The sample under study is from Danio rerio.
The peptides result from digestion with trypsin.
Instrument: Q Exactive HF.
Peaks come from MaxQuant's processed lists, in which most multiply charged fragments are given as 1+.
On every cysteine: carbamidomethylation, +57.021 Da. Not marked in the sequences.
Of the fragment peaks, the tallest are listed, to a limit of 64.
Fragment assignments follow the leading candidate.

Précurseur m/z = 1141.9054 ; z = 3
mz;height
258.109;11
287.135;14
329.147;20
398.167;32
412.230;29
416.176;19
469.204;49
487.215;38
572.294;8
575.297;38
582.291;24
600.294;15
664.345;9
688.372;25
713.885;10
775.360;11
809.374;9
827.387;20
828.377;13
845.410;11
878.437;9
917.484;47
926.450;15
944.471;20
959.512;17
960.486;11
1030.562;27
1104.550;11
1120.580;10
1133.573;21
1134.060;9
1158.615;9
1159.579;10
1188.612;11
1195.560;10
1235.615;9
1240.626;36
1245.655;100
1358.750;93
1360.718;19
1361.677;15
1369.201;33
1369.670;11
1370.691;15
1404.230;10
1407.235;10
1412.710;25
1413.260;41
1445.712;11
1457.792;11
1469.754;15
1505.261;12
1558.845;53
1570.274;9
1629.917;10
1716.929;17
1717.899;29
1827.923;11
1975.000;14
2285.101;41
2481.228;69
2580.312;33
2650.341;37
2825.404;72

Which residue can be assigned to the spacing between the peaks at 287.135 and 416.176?
gap=129.041; residue=glutamate (E); residue mass=129.043

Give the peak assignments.
258.11 (int QE), 287.14 (b4), 329.15 (int AGAE), 398.17 (b5-H2O), 412.23 (y3), 416.18 (b5), 469.20 (b6-H2O), 487.22 (b6), 575.30 (y4), 582.29 (b7-H2O), 600.29 (b7), 688.37 (y5), 827.39 (b10-H2O), 845.41 (b10), 917.48 (y7), 926.45 (b11-H2O), 944.47 (b11), 1030.56 (y8), 1158.62 (y9), 1159.58 (b13), 1188.61 (y20-NH3++), 1240.63 (y21++), 1245.66 (y10), 1358.75 (y11), 1369.20 (y24++), 1412.71 (y25++), 1457.79 (y12), 1558.85 (y13), 1629.92 (y14), 1716.93 (y15), 2650.34 (y23)

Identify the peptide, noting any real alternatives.
SAGAEALSSAVSQYQEQSATVLSQLTQLYHQK
Estimated confidence: 99%

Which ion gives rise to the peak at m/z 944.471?
That peak, m/z 944.471, is b11: the first 11 residues (SAGAEALSSAV), charge 1+.

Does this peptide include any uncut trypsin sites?
Count: 0.

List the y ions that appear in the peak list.
y3, y4, y5, y7, y8, y9, y10, y11, y12, y13, y14, y15, y21, y23, y24 and y25.